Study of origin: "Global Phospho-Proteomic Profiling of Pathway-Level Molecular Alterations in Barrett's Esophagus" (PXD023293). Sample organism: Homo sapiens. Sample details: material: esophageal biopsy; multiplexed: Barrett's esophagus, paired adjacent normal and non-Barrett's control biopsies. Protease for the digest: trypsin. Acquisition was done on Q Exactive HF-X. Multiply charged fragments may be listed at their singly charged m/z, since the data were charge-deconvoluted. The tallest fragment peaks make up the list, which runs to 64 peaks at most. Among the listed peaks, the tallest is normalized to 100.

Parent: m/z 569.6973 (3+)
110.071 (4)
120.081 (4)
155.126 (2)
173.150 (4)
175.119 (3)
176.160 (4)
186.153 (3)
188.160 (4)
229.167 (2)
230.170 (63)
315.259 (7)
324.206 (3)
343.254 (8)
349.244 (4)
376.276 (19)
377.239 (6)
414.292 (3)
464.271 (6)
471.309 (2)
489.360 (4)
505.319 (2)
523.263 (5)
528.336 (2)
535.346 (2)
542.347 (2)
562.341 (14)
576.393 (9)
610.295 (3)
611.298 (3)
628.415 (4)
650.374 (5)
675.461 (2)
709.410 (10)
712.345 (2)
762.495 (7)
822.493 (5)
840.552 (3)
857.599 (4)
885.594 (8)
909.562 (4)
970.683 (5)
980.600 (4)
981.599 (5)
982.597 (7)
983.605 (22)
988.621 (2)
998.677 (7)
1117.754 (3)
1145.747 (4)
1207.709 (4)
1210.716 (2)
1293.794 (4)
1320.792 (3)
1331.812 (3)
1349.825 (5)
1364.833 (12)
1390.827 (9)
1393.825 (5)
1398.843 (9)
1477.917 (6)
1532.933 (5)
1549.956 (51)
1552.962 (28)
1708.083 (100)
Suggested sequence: [+229.1629]-IANK[+229.1629]LFGEK[+229.1629] (0.99)
PTMs: a TMT 6/10/11-plex tag on the N-terminus, a TMT 6/10/11-plex tag on K4 and a TMT 6/10/11-plex tag on K9
Chemical formula: C71[13C]12H138N15[15N]3O19
Precursor error: +0.1 ppm
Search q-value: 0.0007
Precursor neutral mass: 1706.070 Da
Residues the ladder does not order: none
Peak assignments:
- imm F, 120.08
- cleaved tag, 230.17
- a1, 315.26
- b1, 343.25
- y1, 376.28
- b2, 414.29
- y2, 505.32
- b3, 528.34
- y3, 562.34
- y4, 709.41
- y5, 822.49
- a4, 857.60
- b4, 885.59
- a5, 970.68
- b5, 998.68
- a6, 1117.75
- b6, 1145.75
- y7, 1293.79
- b8, 1331.81
- y8, 1364.83